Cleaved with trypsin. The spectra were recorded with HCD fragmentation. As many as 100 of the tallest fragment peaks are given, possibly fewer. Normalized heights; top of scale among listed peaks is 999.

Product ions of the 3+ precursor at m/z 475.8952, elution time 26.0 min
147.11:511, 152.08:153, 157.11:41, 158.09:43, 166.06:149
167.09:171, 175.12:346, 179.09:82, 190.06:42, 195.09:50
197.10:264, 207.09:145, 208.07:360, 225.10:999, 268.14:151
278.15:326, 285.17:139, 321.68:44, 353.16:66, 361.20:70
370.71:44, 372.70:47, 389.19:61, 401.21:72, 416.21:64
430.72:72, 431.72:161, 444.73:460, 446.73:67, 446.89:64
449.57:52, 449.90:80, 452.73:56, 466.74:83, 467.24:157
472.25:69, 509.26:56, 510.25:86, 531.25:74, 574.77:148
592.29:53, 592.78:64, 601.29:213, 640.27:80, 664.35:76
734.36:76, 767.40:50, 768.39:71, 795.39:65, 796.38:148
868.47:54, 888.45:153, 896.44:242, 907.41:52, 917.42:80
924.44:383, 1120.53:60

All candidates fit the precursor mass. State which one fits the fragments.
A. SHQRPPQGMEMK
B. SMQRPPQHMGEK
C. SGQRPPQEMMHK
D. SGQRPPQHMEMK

A; SHQRPPQGMEMK. The matched b and y ions number 12 for A, 2 for B, 1 for C and 6 for D.

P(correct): 0.99
Explained peaks:
y1 147.11
a2 197.10
b2-H2O 207.09
b2 225.10
y2 278.15
internal QR 285.17
b3 353.16
y3-H2O 389.19
b7++ 416.21
b8++ 444.73
y11+++ 446.89
b4 509.26
b9++ 510.25
b10++ 574.77
y10-H2O++ 592.29
y10-NH3++ 592.78
y10++ 601.29
internal PPQGME 640.27
b8 888.45
y8 917.42